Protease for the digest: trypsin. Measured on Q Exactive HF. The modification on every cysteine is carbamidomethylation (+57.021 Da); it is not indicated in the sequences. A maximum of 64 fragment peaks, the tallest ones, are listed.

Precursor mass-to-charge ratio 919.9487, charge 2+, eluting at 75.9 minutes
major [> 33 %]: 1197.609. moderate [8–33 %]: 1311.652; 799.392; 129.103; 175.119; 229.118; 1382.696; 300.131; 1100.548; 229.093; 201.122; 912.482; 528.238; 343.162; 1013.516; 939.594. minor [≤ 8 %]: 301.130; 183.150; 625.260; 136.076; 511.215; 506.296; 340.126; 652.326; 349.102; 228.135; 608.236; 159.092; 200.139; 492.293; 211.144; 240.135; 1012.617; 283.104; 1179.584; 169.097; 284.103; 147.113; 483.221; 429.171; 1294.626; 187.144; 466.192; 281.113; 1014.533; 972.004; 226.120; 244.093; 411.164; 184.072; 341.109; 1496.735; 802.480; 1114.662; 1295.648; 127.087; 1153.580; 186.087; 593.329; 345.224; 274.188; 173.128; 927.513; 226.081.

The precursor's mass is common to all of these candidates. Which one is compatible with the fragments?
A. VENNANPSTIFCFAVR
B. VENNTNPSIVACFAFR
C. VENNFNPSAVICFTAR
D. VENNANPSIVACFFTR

Choice A (VENNANPSTIFCFAVR).

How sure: 99%
Peak assignments: y1 +R (175.119) | y2 +V (274.188) | y3 +A (345.224) | y4 +F (492.293) | y5 +C (652.326) | y6 +F (799.392) | y7 +I (912.482) | y8 +T (1013.516) | y9 +S (1100.548) | y10 +P (1197.609) | y11 +N (1311.652) | y12 +A (1382.696) | y13 +N (1496.735) | b2 +VE (229.118) | b3 +N (343.162) | b5 +NA (528.238) | y10-H2O (1179.584) | y11-NH3 (1294.626) | b5-NH3 (511.215) | b6-NH3 (625.260) | a2 (201.122) | internal NA (186.087) | internal EN-H2O (226.081) | internal NN (229.093) | internal EN (244.093) | internal NNA (300.131) | internal ENNA (429.171)